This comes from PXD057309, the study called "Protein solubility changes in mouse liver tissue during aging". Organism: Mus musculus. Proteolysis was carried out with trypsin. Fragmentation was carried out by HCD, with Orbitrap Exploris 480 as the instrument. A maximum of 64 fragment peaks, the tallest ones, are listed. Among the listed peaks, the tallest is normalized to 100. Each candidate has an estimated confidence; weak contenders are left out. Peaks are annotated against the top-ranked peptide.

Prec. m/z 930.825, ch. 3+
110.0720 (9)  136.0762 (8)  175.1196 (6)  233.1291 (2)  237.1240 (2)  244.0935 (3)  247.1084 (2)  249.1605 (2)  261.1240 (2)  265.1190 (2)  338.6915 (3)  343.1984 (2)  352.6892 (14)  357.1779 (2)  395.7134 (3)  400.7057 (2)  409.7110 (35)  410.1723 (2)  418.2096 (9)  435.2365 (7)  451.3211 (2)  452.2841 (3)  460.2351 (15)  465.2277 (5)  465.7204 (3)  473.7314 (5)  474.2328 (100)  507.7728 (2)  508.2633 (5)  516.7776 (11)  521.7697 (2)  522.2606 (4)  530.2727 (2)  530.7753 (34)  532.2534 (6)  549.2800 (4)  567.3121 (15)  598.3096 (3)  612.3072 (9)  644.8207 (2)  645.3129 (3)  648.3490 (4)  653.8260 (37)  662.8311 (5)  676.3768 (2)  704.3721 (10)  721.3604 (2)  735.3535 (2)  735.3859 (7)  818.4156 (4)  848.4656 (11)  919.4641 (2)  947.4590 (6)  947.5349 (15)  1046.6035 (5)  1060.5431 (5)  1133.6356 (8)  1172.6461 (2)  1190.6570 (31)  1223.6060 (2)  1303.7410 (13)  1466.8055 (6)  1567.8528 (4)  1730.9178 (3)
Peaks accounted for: y1 at 175.12; y3 at 435.24; y4 at 549.28; y5 at 648.35; y6 at 735.39; y7 at 848.47; y8 at 947.53; y9 at 1046.60; y10 at 1133.64; y11 at 1190.66; y12 at 1303.74; y13 at 1466.81; y14 at 1567.85; y15 at 1730.92; b1 at 452.28; b2 at 567.31; b3 at 704.37; b3^2 at 352.69; b4 at 818.42; b4^2 at 409.71; b5 at 947.46; b5^2 at 474.23; b6 at 1060.54; b6^2 at 530.78; b7 at 1223.61; b7^2 at 612.31; b8^2 at 662.83; y3-17 at 418.21; y4-17 at 532.25; y11-18 at 1172.65; b4-18^2 at 400.71; b5-18^2 at 465.23; b5-17^2 at 465.72; b6-18^2 at 521.77; b6-17^2 at 522.26; b8-18^2 at 653.83; b9-18^2 at 735.35; a3 at 676.38; a5 at 919.46; internal PY-28 at 233.13; internal YT-28 at 237.12; internal NE at 244.09; internal YT-18 at 247.11; internal PY at 261.12; internal YT at 265.12; internal GSVV at 343.20; internal NEI at 357.18; Imm-H at 110.07; Imm-Y at 136.08
Rank 1: [+304.2071]-FDHNEIYTYIGSVVISVNPYR - confident
Molecular formula: C123[13C]7H193N29[15N]2O37
Theoretical neutral mass: 2789.4349 Da
Matched intensity: 88%
Bonds covered: 19 of 20
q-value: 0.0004
Species: Mus musculus
Order not shown by the fragments: P19-Y20